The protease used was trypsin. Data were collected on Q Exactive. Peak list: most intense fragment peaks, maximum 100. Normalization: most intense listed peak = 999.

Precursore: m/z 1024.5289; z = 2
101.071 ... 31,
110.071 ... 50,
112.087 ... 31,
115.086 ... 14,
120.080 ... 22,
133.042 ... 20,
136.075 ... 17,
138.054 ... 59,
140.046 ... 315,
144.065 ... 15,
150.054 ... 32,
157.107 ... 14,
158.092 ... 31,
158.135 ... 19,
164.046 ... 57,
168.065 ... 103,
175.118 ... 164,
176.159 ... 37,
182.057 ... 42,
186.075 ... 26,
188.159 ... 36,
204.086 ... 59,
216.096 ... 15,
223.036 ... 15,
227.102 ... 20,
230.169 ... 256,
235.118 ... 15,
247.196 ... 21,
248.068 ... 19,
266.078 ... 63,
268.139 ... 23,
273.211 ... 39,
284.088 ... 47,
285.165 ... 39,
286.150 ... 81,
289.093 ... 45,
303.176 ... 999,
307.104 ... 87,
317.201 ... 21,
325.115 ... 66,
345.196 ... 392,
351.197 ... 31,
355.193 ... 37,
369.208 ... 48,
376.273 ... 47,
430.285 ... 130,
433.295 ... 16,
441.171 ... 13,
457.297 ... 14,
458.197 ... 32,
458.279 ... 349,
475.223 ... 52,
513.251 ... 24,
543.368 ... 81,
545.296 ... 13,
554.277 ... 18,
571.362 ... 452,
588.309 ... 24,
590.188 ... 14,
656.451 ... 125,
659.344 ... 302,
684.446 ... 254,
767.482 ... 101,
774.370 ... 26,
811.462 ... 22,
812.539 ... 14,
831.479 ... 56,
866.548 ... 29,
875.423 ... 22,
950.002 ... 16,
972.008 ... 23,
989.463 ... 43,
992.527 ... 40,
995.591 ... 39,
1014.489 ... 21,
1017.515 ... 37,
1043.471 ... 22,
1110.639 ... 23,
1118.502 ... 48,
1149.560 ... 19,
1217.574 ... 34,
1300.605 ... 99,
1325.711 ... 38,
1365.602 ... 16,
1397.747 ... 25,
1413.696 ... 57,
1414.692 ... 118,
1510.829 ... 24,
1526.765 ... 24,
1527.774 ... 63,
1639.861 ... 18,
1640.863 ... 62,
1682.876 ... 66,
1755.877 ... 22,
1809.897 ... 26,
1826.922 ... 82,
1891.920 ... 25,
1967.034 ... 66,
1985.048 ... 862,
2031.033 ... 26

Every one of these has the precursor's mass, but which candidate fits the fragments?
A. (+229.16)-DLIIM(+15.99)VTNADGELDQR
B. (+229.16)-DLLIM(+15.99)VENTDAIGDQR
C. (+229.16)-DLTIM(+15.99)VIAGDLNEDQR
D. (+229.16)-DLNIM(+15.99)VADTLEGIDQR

B, namely (+229.16)-DLLIM(+15.99)VENTDAIGDQR.

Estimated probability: 99%
Matched peaks:
101.071	imm. Q
112.087	imm. R-NH3
157.107	y1-H2O
158.092	y1-NH3
175.118	y1
216.096	int. NT
230.169	intact tag
285.165	y2-H2O
286.150	y2-NH3
303.176	y2
317.201	a1
345.196	b1
430.285	a2
458.197	y4-NH3
458.279	b2
475.223	y4
543.368	a3
571.362	b3
588.309	y5
656.451	a4
659.344	y6
684.446	b4
767.482	b5-CH4SO
774.370	y7
831.479	b5
866.548	b6-CH4SO
875.423	y8
989.463	y9
992.527	p-CH4SO++
995.591	b7-CH4SO
1118.502	y10
1217.574	y11
1300.605	y12-CH4SO
1325.711	b10-CH4SO
1413.696	y13-CH4SO
1526.765	y14-CH4SO
1639.861	y15-CH4SO